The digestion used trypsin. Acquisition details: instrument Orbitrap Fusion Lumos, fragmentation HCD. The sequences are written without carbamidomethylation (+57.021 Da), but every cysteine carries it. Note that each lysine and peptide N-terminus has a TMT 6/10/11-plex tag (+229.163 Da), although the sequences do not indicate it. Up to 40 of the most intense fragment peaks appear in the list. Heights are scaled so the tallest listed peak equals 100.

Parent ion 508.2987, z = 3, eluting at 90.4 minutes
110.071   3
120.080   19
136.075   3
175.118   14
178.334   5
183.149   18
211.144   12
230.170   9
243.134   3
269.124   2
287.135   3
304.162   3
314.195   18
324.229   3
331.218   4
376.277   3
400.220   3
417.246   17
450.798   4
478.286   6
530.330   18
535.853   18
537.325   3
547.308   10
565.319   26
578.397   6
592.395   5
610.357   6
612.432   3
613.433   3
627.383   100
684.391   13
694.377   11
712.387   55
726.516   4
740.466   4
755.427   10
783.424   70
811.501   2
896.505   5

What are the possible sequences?
TFSFAIPLIER (prob. 99%)

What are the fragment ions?
| m/z | ion |
|---|---|
| 120.080 | imm. F |
| 175.118 | y1 |
| 183.149 | int. IP-28 |
| 211.144 | int. IP |
| 230.170 | whole tag |
| 243.134 | int. IE |
| 287.135 | y2-17 |
| 304.162 | y2 |
| 314.195 | y5^2 |
| 324.229 | int. IPL |
| 331.218 | b1 |
| 400.220 | y3-17 |
| 417.246 | y3 |
| 478.286 | b2 |
| 530.330 | y4 |
| 537.325 | a3 |
| 547.308 | b3-18 |
| 565.319 | b3 |
| 610.357 | y5-17 |
| 627.383 | y5 |
| 684.391 | a4 |
| 694.377 | b4-18 |
| 712.387 | b4 |
| 740.466 | y6 |
| 755.427 | a5 |
| 783.424 | b5 |
| 811.501 | y7 |
| 896.505 | b6 |

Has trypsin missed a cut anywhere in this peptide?
Zero missed sites.

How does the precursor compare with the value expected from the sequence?
A theoretical m/z of 508.2992 puts the error at -1.0 ppm.

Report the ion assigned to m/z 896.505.
Peak m/z 896.505 -> b6: the first 6 residues (TFSFAI), charge 1+.